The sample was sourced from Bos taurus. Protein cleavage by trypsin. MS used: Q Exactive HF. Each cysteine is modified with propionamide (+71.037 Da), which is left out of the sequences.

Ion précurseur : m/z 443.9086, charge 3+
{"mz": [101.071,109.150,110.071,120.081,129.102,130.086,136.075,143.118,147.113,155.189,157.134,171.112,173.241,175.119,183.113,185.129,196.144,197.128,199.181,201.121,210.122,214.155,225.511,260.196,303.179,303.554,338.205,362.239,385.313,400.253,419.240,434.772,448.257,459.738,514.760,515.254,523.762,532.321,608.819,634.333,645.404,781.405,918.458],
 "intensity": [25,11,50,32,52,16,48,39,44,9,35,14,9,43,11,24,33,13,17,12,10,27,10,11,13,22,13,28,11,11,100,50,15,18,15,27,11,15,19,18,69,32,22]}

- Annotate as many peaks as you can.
  y1 +K (147.113) | y2 +L (260.196) | y4 +GM (448.257) | y5 +W (634.333) | y6 +F (781.405) | y7 +H (918.458) | y7 2+ (459.738) | y8 2+ +Q (523.762) | y10 2+ +AV (608.819) | b2 +IA (185.129) | y1-H2O (129.102) | y1-NH3 (130.086) | y8-NH3 2+ (515.254) | a2 (157.134) | immonium Q (101.071) | immonium H (110.071) | immonium F (120.081)

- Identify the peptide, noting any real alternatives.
  IAVQHFWGMLK
Confidence in the match: confident